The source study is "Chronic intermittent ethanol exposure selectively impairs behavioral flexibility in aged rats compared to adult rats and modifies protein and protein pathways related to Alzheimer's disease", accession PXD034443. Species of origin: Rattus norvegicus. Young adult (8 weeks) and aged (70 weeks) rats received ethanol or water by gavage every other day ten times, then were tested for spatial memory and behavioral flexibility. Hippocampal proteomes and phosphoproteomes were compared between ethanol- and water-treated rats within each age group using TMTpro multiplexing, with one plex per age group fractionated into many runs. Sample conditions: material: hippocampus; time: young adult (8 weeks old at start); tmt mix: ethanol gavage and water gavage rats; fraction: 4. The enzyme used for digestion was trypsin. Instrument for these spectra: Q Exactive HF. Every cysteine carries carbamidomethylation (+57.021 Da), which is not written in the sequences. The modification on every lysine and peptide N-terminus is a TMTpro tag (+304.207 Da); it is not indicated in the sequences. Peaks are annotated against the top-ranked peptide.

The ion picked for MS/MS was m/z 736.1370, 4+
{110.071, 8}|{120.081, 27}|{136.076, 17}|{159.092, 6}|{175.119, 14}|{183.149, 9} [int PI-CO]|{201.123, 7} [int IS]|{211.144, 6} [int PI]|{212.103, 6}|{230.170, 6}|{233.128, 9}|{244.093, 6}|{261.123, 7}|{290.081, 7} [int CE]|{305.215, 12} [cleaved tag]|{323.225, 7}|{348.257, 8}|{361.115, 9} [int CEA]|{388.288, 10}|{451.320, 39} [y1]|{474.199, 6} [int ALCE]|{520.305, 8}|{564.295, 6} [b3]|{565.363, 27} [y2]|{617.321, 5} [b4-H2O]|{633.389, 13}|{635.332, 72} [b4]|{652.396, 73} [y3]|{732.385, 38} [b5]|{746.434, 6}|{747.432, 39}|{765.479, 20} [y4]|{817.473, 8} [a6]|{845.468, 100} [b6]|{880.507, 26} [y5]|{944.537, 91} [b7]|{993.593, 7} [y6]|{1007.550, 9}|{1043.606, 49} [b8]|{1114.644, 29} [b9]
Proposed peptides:
1) DGSAPIVVALCEASCNLDISNK, probability 0.99
Formula: C112[13C]14H211N29[15N]4O42S2
Calculated mass: 2940.5182 Da
Bond coverage: 13 of 21
Order taken from the database: D1-S3, L10-N16